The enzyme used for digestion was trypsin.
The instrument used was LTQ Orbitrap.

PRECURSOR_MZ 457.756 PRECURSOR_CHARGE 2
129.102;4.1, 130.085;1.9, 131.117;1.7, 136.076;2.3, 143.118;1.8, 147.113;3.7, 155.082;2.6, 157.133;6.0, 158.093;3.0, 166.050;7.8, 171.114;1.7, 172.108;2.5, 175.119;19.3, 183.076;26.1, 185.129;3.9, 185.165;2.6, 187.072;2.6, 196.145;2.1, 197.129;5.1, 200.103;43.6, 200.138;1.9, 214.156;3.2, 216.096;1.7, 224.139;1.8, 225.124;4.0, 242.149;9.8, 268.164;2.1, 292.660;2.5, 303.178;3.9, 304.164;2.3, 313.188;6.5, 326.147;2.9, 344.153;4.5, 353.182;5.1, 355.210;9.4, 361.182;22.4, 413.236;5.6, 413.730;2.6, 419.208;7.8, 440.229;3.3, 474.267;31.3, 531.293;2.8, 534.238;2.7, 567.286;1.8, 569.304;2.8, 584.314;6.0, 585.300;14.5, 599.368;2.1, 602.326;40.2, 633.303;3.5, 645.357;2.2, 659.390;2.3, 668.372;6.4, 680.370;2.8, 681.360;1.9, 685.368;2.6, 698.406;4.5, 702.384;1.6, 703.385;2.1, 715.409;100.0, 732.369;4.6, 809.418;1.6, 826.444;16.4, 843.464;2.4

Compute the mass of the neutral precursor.
913.497 Da, calculated as (m/z − 1.00728) × 2.

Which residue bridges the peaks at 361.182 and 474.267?
The distance between the peaks is 113.085, which fits the residue mass of leucine or isoleucine (L/I), 113.084.

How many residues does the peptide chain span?
Its length is 8 residues.

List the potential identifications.
AQLQLGER (confident, 99%)

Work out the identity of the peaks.
  715.41 y6
  200.10 b2
  602.33 y5
  474.27 y4
  183.08 b2-17
  361.18 y3
  175.12 y1
  826.44 y7-17
  585.30 y5-17
  242.15 int QL
  313.19 b3
  584.31 y5-18
  413.24 y7-18^2
  344.15 y3-17
  214.16 int QL-28
  158.09 y1-17
  187.07 int GE
  172.11 a2
  292.66 y5-18^2
  843.46 y7
  304.16 y2
  143.12 int LG-28
  171.11 int LG

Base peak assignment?
That's y6 at m/z 715.409, in other words the last 6 residues (LQLGER), charge 1+.

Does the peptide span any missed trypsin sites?
No, none.

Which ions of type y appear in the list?
y1, y2, y3, y4, y5, y6 and y7.